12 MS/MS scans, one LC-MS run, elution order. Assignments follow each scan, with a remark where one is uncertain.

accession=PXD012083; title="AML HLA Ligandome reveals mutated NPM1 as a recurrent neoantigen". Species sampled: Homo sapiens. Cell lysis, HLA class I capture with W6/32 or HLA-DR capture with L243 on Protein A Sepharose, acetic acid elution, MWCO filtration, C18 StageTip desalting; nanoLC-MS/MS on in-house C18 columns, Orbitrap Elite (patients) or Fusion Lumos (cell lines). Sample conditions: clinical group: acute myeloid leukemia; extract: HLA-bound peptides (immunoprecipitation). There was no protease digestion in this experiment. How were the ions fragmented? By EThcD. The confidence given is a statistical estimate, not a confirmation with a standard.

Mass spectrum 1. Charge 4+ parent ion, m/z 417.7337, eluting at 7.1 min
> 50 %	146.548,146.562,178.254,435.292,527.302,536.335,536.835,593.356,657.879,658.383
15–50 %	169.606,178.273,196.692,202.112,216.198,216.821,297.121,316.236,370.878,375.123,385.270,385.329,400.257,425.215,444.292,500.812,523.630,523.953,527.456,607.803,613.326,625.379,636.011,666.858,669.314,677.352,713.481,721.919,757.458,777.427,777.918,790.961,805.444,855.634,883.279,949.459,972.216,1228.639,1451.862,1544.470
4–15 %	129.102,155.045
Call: VAKQRIRMANEKHS, 0.99
Marked peaks:
mz,ion
669.31,z6
613.33,z10++
677.35,z11++
316.24,c3
444.29,c4
713.48,c6
435.29,c7++
500.81,c8++
536.34,c9++
593.36,c10++
657.88,c11++
721.92,c12++
527.30,c13+++
536.84,c9++ isotope
658.38,c11++ isotope

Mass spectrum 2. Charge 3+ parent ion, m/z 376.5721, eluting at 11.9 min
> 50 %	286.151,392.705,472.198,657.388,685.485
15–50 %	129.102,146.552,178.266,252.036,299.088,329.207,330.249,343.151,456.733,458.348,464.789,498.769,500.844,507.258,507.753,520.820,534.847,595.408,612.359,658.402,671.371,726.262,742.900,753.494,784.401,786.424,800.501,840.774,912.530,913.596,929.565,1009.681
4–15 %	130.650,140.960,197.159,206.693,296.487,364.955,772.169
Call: AKIKARDLRG, 0.98
Marked peaks:
mz,ion
464.79,y8++
329.21,z3
671.37,z6
520.82,z9++
330.25,c3
458.35,c4
685.49,c6
800.50,c7
913.60,c8

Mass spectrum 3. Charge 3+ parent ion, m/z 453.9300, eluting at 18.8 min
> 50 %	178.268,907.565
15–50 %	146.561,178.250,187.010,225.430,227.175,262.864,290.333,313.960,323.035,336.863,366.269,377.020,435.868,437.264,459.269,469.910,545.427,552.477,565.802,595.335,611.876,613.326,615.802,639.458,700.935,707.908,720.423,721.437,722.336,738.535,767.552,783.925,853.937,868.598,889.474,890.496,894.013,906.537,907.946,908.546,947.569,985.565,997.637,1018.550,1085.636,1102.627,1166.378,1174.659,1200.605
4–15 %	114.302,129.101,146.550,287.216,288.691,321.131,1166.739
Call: AVLLPKKTESHH, 0.50
Marked peaks:
mz,ion
595.34,y10++
722.34,z6
639.46,c6
767.55,c7
868.60,c8
997.64,c9
1174.66,z10+H

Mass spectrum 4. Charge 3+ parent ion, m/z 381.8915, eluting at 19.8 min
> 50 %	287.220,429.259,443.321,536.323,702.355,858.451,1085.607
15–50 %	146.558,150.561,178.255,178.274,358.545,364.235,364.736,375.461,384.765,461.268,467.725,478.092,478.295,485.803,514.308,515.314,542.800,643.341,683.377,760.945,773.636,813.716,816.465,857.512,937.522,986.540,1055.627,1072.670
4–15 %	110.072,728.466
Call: not identified

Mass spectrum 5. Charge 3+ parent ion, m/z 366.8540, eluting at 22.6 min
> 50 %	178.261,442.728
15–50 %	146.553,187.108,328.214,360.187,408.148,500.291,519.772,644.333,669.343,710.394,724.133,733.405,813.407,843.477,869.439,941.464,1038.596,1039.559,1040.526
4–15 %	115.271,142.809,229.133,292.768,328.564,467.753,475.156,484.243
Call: DVAGPRPCQR, 0.95
Marked peaks:
mz,ion
813.41,y7
442.73,y8++
360.19,c4
710.39,c7
941.46,c9
644.33,z5+H
869.44,z8+H
187.11,a2

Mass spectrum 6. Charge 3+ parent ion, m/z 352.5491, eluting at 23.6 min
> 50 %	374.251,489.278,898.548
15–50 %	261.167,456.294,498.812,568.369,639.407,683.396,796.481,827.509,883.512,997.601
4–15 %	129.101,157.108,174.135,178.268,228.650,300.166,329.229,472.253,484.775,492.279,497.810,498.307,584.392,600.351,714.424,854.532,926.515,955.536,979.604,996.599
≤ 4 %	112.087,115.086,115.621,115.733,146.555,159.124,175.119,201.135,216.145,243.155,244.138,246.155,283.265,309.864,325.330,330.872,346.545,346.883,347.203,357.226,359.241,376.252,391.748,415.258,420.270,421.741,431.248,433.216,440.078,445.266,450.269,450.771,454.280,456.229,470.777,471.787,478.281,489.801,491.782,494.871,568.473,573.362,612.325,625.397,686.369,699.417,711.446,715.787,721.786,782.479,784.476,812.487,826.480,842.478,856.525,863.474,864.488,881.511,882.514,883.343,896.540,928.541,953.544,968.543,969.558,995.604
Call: RSLPEVKAR, 0.70; or RLSPEVKAR, 0.05
Two adjacent residues could be the other way round.
Marked peaks under the best match:
mz,ion
175.12,y1
246.16,y2
374.25,y3
699.42,y6
450.27,y8++
683.40,z6
796.48,z7
883.51,z8
244.14,b2
357.23,b3
454.28,b4
881.51,b8
174.14,c1
261.17,c2
600.35,c5
827.51,c7
898.55,c8
157.11,y1-H2O
456.29,y4-NH3
228.65,y4-NH3++
882.51,y8-NH3
359.24,z3+H
864.49,b8-NH3
216.15,a2
329.23,a3
346.55,precursor-H2O+++
112.09,Imm-R-NH3

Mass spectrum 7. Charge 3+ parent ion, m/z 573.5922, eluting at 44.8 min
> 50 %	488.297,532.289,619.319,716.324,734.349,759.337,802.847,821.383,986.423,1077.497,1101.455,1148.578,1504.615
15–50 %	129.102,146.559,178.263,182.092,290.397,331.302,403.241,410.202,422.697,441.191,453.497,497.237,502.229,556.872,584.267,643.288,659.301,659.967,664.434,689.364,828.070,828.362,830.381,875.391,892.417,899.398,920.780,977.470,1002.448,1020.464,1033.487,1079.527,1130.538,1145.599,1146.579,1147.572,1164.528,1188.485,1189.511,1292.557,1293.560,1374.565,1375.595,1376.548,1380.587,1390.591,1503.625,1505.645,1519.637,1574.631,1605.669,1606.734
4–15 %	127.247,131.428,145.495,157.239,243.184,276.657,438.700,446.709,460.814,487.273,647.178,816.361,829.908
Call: none found

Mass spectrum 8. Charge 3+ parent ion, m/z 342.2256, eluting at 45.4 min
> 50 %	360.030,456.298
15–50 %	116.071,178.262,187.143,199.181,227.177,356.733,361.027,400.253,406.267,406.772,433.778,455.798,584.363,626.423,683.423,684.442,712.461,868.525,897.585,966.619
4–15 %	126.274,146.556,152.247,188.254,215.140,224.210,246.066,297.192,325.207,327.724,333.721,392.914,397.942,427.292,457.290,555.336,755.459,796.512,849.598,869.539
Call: IPATRRVVL, 0.75
Marked peaks:
mz,ion
456.30,y8++
626.42,z5
400.25,c4
712.46,c6
356.73,c6++
406.27,c7++
455.80,c8++
796.51,y7-H2O

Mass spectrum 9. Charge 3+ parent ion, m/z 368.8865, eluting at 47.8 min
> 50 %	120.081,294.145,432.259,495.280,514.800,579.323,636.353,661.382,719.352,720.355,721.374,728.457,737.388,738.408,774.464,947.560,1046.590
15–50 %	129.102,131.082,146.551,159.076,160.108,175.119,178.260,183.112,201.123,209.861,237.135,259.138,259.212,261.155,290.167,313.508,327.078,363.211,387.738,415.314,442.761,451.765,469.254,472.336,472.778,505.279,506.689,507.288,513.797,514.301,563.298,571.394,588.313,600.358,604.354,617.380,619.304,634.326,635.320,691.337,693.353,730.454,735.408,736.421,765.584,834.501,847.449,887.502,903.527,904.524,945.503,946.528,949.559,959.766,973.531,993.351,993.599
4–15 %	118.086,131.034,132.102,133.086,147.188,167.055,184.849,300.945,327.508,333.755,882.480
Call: no reliable match

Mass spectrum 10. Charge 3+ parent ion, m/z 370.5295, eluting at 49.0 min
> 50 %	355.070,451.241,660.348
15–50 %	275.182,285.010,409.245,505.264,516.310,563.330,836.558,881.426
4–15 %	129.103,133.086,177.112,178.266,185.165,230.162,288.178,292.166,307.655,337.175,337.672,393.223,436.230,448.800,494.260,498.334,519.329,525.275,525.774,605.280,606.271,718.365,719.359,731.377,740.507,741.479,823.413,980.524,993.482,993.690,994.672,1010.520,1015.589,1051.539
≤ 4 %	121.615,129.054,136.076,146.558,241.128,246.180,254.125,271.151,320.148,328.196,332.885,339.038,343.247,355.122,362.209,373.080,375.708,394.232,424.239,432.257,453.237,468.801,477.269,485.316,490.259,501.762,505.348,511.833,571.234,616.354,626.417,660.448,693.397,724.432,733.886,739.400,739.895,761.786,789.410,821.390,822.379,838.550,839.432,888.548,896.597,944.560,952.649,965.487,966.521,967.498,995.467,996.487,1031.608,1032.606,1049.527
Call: no reliable match

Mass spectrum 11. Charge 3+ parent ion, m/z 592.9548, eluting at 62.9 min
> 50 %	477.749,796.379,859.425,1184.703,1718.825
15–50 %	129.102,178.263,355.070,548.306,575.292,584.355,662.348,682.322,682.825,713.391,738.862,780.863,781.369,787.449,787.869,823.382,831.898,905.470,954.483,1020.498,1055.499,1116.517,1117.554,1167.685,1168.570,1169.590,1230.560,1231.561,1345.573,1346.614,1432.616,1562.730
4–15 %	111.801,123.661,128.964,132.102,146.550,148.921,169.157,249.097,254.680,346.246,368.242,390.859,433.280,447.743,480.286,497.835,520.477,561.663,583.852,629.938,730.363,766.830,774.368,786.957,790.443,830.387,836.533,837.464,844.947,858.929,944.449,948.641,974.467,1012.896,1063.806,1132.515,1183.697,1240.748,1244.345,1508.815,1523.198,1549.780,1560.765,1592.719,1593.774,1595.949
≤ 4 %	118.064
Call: no reliable match

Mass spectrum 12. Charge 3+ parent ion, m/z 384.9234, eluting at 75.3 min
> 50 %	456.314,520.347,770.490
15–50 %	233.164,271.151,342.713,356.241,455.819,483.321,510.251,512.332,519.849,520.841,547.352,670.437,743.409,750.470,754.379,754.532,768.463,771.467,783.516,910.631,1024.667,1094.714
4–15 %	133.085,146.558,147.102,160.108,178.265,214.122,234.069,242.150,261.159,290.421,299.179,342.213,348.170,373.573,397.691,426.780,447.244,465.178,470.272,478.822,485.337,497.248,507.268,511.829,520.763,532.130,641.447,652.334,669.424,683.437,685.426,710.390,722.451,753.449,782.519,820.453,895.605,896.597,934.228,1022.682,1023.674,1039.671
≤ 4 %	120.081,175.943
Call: LQLLRLRQI, 0.99
Marked peaks:
mz,ion
456.31,y7++
1039.67,y8
520.35,y8++
669.42,z5
782.52,z6
895.61,z7
1023.67,z8
512.33,z8++
242.15,b2
485.34,c4
641.45,c5
754.53,c6
910.63,c7
455.82,c7++
519.85,c8++
511.83,y8-NH3++
670.44,z5+H
1024.67,z8+H